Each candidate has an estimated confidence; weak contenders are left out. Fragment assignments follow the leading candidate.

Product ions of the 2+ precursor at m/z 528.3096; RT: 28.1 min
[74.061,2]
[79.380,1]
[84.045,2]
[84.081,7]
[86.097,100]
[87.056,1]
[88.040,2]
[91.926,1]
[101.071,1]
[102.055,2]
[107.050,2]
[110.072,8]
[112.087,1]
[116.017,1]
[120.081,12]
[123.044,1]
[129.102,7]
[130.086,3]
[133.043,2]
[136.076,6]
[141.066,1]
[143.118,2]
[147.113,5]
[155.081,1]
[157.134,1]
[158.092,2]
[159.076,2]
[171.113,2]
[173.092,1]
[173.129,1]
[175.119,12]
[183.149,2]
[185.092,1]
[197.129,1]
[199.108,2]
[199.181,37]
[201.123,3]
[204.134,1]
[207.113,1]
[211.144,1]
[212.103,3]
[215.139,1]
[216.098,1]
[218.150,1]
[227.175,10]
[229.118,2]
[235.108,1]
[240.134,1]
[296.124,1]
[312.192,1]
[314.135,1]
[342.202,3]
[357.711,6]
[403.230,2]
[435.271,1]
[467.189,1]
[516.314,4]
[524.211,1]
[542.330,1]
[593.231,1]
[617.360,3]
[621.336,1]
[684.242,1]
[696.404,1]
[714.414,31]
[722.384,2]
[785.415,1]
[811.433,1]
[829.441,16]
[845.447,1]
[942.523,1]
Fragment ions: 175.119 is y(1) +R; 403.230 is y(3) +LN[+0.9840]; 516.314 is y(4) +L; 617.360 is y(5) +T; 714.414 is y(6) +P; 357.711 is y(6)++; 829.441 is y(7) +D; 942.523 is y(8) +I; 227.175 is b(2) +II; 342.202 is b(3) +D; 158.092 is y(1)-NH3; 696.404 is y(6)-H2O; 811.433 is y(7)-H2O; 199.181 is a(2); 171.113 is int PT-CO; 197.129 is int TL-H2O; 199.108 is int PT; 201.123 is int ID-CO; 215.139 is int TL; 229.118 is int ID; 296.124 is int DPT-H2O; 312.192 is int PTL; 314.135 is int DPT; 74.061 is T immonium; 86.097 is L/I immonium; 88.040 is D immonium; 112.087 is R-NH3 immonium
Peptide candidates:
  IIDPTLLN[+0.9840]R (confidence 98%)
PTMs: deamidation on N8
Elemental formula: C47H82N12O15
Calculated mass: 1054.6023 Da
Precursor error: +2.3 ppm
Share of listed intensity explained: 70%
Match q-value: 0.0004
From protein: Peptide methionine sulfoxide reductase MsrA (msrA, A0A1H2ZCP2)
Protein positions: 76-84
Neutral mass: 1054.605 Da
Order taken from the database: L7-N8

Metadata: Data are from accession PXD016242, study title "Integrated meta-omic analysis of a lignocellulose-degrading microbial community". The enzyme used for digestion was trypsin. Spectra were recorded on Q Exactive using HCD fragmentation.